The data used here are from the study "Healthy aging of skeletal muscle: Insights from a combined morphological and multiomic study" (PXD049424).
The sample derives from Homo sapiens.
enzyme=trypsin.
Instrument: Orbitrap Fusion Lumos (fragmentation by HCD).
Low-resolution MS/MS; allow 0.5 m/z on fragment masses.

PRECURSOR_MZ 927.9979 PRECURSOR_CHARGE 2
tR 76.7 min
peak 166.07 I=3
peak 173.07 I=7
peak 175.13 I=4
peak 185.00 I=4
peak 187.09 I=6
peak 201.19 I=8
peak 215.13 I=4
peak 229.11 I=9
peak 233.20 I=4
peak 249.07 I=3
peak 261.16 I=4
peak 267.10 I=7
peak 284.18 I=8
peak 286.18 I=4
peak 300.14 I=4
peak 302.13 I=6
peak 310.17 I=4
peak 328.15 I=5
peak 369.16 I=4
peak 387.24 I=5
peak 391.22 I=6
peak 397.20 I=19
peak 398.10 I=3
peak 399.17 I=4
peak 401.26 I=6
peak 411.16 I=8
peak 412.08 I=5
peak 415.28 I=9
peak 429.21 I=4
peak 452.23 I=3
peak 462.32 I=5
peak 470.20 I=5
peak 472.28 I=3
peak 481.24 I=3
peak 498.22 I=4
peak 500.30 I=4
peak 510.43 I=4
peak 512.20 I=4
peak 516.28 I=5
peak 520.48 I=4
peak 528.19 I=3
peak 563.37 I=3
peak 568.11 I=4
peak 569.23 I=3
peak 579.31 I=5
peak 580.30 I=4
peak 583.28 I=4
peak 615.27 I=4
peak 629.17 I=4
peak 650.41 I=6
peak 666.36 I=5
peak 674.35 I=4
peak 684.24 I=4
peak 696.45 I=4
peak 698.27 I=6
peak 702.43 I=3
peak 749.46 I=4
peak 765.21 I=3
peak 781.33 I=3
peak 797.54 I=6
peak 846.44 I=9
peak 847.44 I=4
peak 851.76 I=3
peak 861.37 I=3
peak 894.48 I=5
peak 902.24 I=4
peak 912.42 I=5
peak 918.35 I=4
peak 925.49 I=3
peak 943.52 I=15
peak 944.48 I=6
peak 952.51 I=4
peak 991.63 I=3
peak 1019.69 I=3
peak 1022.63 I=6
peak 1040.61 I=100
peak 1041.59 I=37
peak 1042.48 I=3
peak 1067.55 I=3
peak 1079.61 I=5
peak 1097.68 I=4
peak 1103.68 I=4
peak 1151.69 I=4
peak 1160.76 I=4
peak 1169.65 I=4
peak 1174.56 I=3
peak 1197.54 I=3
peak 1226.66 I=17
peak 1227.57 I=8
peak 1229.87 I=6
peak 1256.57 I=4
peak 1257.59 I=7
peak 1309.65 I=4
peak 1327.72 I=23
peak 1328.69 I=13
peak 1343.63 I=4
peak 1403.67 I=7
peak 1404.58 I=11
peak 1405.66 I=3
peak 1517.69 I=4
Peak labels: a2 = 201.19, b2 = 229.11, a3 = 300.14, b3-H2O = 310.17, b3 = 328.15, a4 = 387.24, b4-H2O = 397.20, b4-H2O iso1 = 398.10, b4 = 415.28, a5 = 500.30, y4 = 579.31, y5 = 650.41, y6 = 749.46, y7 = 846.44, y7 iso1 = 847.44, b9-H2O = 894.48, b9 = 912.42, y8-H2O = 925.49, y8 = 943.52, y8 iso1 = 944.48, b10-H2O = 991.63, y9-H2O = 1022.63, y9 = 1040.61, y9 iso1 = 1041.59, y10-H2O = 1151.69, y10 = 1169.65, y11 = 1226.66, y11 iso1 = 1227.57, y12-H2O = 1309.65, y12 = 1327.72, y12 iso1 = 1328.69
Shortlist:
  LDVSITGEPPPVATW(diox)LK [more likely than not]
Neutral mass: 1853.981 Da